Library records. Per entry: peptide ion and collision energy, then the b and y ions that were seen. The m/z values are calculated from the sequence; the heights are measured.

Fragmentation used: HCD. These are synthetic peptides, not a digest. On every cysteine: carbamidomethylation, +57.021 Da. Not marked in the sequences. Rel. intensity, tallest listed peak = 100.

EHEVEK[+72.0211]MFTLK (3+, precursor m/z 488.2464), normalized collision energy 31
    147.113, 100.00% <y1>
    260.197, 53.03% <y2>
    267.109, 14.38% <b2>
    361.245, 17.93% <y3>
    396.151, 15.15% <b3>
    412.693, 2.99% <b6^2>
    420.238, 2.84% <y6^2>
    495.220, 9.20% <b4>
    508.313, 17.08% <y4>
    534.294, 4.21% <y8^2>
    624.262, 11.12% <b5>
    639.353, 30.66% <y5>
    824.378, 4.35% <b6>
    839.470, 4.78% <y6>
    955.419, 2.74% <b7>

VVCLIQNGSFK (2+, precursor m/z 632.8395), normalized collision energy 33
    147.113, 9.14% <y1>
    199.144, 29.98% <b2>
    294.181, 7.98% <y2>
    359.175, 42.31% <b3>
    381.213, 6.25% <y3>
    397.214, 1.39% <y7^2>
    438.235, 16.78% <y4>
    472.259, 6.62% <b4>
    533.771, 7.29% <y9^2>
    552.278, 35.89% <y5>
    585.343, 1.47% <b5>
    680.336, 48.34% <y6>
    793.420, 97.66% <y7>
    906.504, 57.32% <y8>
    1066.535, 100.00% <y9>
    1165.603, 6.69% <y10>

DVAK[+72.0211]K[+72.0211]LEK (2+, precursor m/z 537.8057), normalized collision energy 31
    147.113, 53.91% <y1>
    215.103, 44.34% <b2>
    276.155, 16.16% <y2>
    286.140, 10.53% <b3>
    295.181, 2.04% <y4^2>
    389.239, 13.95% <y3>
    395.239, 10.33% <y5^2>
    430.758, 22.66% <y6^2>
    480.292, 0.92% <y7^2>
    486.256, 9.52% <b4>
    589.356, 38.23% <y4>
    686.372, 5.94% <b5>
    789.472, 30.00% <y5>
    860.509, 100.00% <y6>

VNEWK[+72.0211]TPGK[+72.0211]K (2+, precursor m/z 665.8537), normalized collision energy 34
    147.113, 7.70% <y1>
    214.119, 28.25% <b2>
    343.161, 23.05% <b3>
    347.229, 9.38% <y2>
    404.250, 11.08% <y3>
    494.777, 3.97% <y7^2>
    501.303, 100.00% <y4>
    529.241, 3.73% <b4>
    559.298, 15.45% <y8^2>
    602.351, 35.50% <y5>
    729.357, 2.82% <b5>
    802.467, 28.69% <y6>
    988.546, 25.85% <y7>
    1117.589, 16.17% <y8>
    1231.632, 5.12% <y9>

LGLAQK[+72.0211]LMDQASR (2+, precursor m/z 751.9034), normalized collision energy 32
    171.113, 24.26% <b2>
    175.119, 18.63% <y1>
    262.151, 18.13% <y2>
    284.197, 56.74% <b3>
    333.188, 15.80% <y3>
    342.208, 2.79% <b6^2>
    355.234, 20.25% <b4>
    410.703, 0.24% <y7^2>
    461.247, 40.41% <y4>
    483.293, 11.54% <b5>
    510.761, 6.29% <y8^2>
    574.790, 5.84% <y9^2>
    576.274, 44.58% <y5>
    610.309, 2.36% <y10^2>
    666.851, 1.88% <y11^2>
    683.409, 12.93% <b6>
    695.361, 0.29% <y12^2>
    707.314, 72.51% <y6>
    796.493, 4.18% <b7>
    820.398, 100.00% <y7>
    927.533, 1.84% <b8>
    1020.514, 76.86% <y8>
    1042.560, 1.41% <b9>
    1148.573, 48.66% <y9>
    1170.619, 0.46% <b10>
    1219.610, 39.72% <y10>
    1241.656, 0.57% <b11>
    1328.688, 0.29% <b12>
    1332.694, 1.19% <y11>
    1389.715, 3.47% <y12>

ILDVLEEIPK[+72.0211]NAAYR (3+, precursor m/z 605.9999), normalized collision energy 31
    175.119, 20.63% <y1>
    227.175, 14.33% <b2>
    338.182, 1.96% <y2>
    342.202, 29.05% <b3>
    409.219, 8.29% <y3>
    441.271, 16.83% <b4>
    446.238, 72.61% <y7^2>
    480.257, 12.34% <y4>
    554.355, 9.74% <b5>
    594.299, 34.99% <y5>
    683.397, 11.15% <b6>
    794.416, 15.05% <y6>
    795.412, 5.79% <y13^2>
    812.440, 16.94% <b7>
    891.468, 100.00% <y7>
    1004.552, 4.77% <y8>
    1133.595, 5.71% <y9>
    1375.722, 1.47% <y11>

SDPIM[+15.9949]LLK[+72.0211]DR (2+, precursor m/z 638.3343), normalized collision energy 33
    175.119, 48.61% <y1>
    290.146, 13.34% <y2>
    300.119, 32.57% <b3>
    413.203, 7.10% <b4>
    432.236, 10.50% <y6^2>
    490.262, 38.13% <y3>
    493.765, 6.76% <b8^2>
    537.305, 65.09% <y8^2>
    603.346, 63.04% <y4>
    716.430, 100.00% <y5>
    863.466, 95.80% <y6>
    976.550, 30.71% <y7>
    1073.602, 12.81% <y8>

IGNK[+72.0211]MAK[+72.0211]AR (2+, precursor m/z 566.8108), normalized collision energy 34
    171.113, 11.87% <b2>
    175.119, 43.48% <y1>
    246.156, 14.43% <y2>
    259.158, 2.08% <y4^2>
    285.156, 6.56% <b3>
    424.737, 8.28% <y6^2>
    446.272, 18.51% <y3>
    481.758, 4.20% <y7^2>
    485.272, 10.96% <b4>
    510.269, 2.65% <y8^2>
    517.309, 75.15% <y4>
    648.350, 100.00% <y5>
    848.466, 34.38% <y6>
    962.509, 19.71% <y7>
    1019.530, 73.58% <y8>

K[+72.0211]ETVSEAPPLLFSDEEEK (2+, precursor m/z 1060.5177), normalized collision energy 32
    147.113, 13.42% <y1>
    276.155, 4.32% <y2>
    330.166, 34.13% <b2>
    431.214, 34.23% <b3>
    530.282, 8.16% <b4>
    534.241, 2.10% <y4>
    555.272, 2.46% <y9^2>
    617.314, 1.13% <b5>
    649.268, 2.89% <y5>
    652.324, 1.10% <y11^2>
    736.300, 11.34% <y6>
    736.388, 4.20% <b13^2>
    746.357, 9.49% <b6>
    817.394, 17.08% <b7>
    845.415, 7.23% <y15^2>
    883.368, 6.60% <y7>
    895.938, 0.68% <y16^2>
    914.447, 5.67% <b8>
    960.460, 6.67% <y17^2>
    996.452, 7.35% <y8>
    1011.499, 1.67% <b9>
    1124.583, 7.45% <b10>
    1206.589, 9.60% <y10>
    1237.667, 2.57% <b11>
    1303.642, 100.00% <y11>
    1374.679, 15.22% <y12>
    1384.736, 1.51% <b12>
    1503.721, 10.49% <y13>
    1586.795, 0.82% <b14>
    1590.753, 13.28% <y14>
    1790.870, 3.40% <y16>
    1973.923, 1.45% <b17>

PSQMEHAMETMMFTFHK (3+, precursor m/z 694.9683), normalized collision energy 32
    147.113, 27.86% <y1>
    185.092, 49.19% <b2>
    266.648, 0.95% <y4^2>
    284.172, 75.98% <y2>
    313.151, 25.15% <b3>
    355.650, 100.00% <b6^2>
    391.169, 81.54% <b7^2>
    405.702, 2.24% <y6^2>
    431.240, 22.74% <y3>
    444.191, 10.13% <b4>
    456.689, 8.11% <b8^2>
    471.222, 10.61% <y7^2>
    521.210, 40.84% <b9^2>
    521.746, 5.52% <y8^2>
    532.288, 45.70% <y4>
    571.734, 38.01% <b10^2>
    573.234, 38.99% <b5>
    637.254, 0.58% <b11^2>
    679.356, 61.33% <y5>
    702.774, 0.66% <b12^2>
    710.293, 6.61% <b6>
    755.836, 3.31% <y12^2>
    781.330, 36.65% <b7>
    810.397, 50.88% <y6>
    826.832, 2.69% <b14^2>
    885.877, 3.06% <y14^2>
    912.370, 7.26% <b8>
    941.437, 39.14% <y7>
    949.906, 3.01% <y15^2>
    968.896, 5.89% <b16^2>
    993.422, 16.88% <y16^2>
    1041.413, 9.98% <b9>
    1042.485, 42.77% <y8>
    1142.460, 12.83% <b10>
    1171.527, 23.02% <y9>
    1273.501, 8.07% <b11>
    1302.568, 25.63% <y10>
    1373.605, 16.64% <y11>
    1510.664, 1.94% <y12>
    1639.707, 5.28% <y13>
    1652.658, 3.64% <b14>

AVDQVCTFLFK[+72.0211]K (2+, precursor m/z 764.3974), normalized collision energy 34
    147.113, 100.00% <y1>
    171.113, 33.25% <b2>
    286.140, 44.02% <b3>
    347.229, 60.64% <y2>
    414.198, 23.36% <b4>
    494.297, 38.48% <y3>
    855.497, 21.77% <y6>